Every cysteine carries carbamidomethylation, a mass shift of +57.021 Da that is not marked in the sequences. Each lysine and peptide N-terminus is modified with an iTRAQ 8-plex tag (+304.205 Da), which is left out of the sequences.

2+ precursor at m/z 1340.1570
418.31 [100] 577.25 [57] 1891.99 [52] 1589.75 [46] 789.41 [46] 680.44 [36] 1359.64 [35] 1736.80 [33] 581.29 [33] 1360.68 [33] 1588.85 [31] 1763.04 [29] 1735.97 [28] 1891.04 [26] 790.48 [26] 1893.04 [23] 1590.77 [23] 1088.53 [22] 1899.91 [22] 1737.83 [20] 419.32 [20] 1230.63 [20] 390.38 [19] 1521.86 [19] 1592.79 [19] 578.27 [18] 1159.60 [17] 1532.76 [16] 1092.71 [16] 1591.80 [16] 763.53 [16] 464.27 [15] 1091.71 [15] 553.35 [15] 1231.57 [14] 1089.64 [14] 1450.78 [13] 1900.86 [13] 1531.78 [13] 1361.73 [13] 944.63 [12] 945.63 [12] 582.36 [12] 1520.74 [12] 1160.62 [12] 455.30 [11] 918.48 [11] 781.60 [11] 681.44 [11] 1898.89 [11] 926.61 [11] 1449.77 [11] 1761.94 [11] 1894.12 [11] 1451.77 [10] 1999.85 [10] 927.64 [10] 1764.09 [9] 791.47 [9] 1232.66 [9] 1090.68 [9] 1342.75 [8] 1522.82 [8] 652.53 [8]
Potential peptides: {"LYVTYFGGDEAAGLEPDLECR": "90%"}
Elemental formula: C112[13C]7H179N28[15N]O39S; Theoretical neutral mass: 2678.2841 Da; Precursor mass error: +5.7 ppm; Explained intensity: 61%; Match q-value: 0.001
Ions assigned:
- a1, 390.38
- b1, 418.31
- b1 13C, 419.32
- y3, 464.27
- a2, 553.35
- y4, 577.25
- y4 13C, 578.27
- b2, 581.29
- b2 13C, 582.36
- a3, 652.53
- b3, 680.44
- b3 13C, 681.44
- b4-H2O, 763.53
- b4, 781.60
- y6, 789.41
- y6 13C, 790.48
- y7, 918.48
- b5-H2O, 926.61
- b5, 944.63
- y9, 1088.53
- y9 13C, 1089.64
- b6, 1091.71
- y10, 1159.60
- y10 13C, 1160.62
- y11, 1230.63
- y11 13C, 1231.57
- y12, 1359.64
- y12 13C, 1360.68
- b10, 1449.77
- b11, 1520.74
- y14, 1531.78
- y15, 1588.85
- b14, 1761.94
- b15, 1891.04
- y17, 1898.89
- y18, 1999.85

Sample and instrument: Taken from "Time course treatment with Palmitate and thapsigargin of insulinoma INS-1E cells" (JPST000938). The sample comes from Rattus rattus. The enzyme used for digestion was trypsin. Acquired on LTQ Orbitrap Velos with CID. Expect fragment mass errors of up to 0.5 m/z.